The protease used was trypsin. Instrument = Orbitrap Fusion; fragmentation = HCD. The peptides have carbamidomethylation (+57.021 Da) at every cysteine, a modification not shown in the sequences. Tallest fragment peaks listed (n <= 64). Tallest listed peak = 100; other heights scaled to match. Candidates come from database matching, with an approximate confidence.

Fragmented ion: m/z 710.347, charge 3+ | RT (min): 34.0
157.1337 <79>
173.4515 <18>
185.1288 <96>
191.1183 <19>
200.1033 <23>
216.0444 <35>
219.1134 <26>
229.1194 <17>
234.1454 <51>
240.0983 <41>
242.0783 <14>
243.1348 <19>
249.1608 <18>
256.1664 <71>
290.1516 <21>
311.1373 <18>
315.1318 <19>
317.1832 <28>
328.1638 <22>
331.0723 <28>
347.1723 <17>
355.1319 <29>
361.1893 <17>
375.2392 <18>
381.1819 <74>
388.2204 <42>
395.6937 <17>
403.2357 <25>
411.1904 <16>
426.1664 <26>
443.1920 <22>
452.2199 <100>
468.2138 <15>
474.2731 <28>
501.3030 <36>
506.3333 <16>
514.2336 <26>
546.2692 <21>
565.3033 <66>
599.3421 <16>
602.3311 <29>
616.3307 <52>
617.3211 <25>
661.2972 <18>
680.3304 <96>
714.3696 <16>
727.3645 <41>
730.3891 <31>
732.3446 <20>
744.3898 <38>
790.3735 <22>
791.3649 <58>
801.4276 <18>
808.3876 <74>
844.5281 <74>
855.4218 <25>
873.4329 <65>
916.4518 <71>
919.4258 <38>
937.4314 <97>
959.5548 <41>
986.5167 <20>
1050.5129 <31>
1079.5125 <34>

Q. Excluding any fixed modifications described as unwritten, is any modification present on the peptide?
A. Affirmative: oxidation on M17.

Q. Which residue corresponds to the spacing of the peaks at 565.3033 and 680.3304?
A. A residue mass of 115.0269, that of aspartate (D), matches the observed gap of 115.0271.

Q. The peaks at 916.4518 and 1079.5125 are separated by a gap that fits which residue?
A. A difference of 163.0607 is observed; it matches tyrosine (Y), residue mass 163.0633.

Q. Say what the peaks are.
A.
234.1454,y2
381.1819,y3
452.2199,y4
565.3033,y5
680.3304,y6
808.3876,y7
937.4314,y8
1050.5129,y9
185.1288,b2
256.1664,b3
403.2357,b4
474.2731,b5
602.3311,b6
730.3891,b7
801.4276,b8
916.4518,b9
1079.5125,b10
317.1832,y3-CH4SO
388.2204,y4-CH4SO
501.3030,y5-CH4SO
616.3307,y6-CH4SO
744.3898,y7-CH4SO
790.3735,y7-H2O
791.3649,y7-NH3
395.6937,y7-H2O 2+
873.4329,y8-CH4SO
919.4258,y8-H2O
986.5167,y9-CH4SO
157.1337,a2
375.2392,a4
191.1183,int. AF-CO
200.1033,int. AQ
219.1134,int. AF
229.1194,int. DL
243.1348,int. LE
290.1516,int. AFA
315.1318,int. QAD
328.1638,int. AQQ
347.1723,int. FAQ
443.1920,int. QQAD

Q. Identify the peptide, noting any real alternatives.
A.
1. ALAFAQQADYLEQDLAM[Oxidation]SK (very strong, 99%)

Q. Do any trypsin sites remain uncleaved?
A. The peptide contains none.

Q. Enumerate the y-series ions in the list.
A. y2, y3, y4, y5, y6, y7, y8 and y9.

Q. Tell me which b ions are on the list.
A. b2, b3, b4, b5, b6, b7, b8, b9 and b10.

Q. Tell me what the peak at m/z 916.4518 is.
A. Ion b9 is the peak at m/z 916.4518: the first 9 residues (ALAFAQQAD), charge 1+.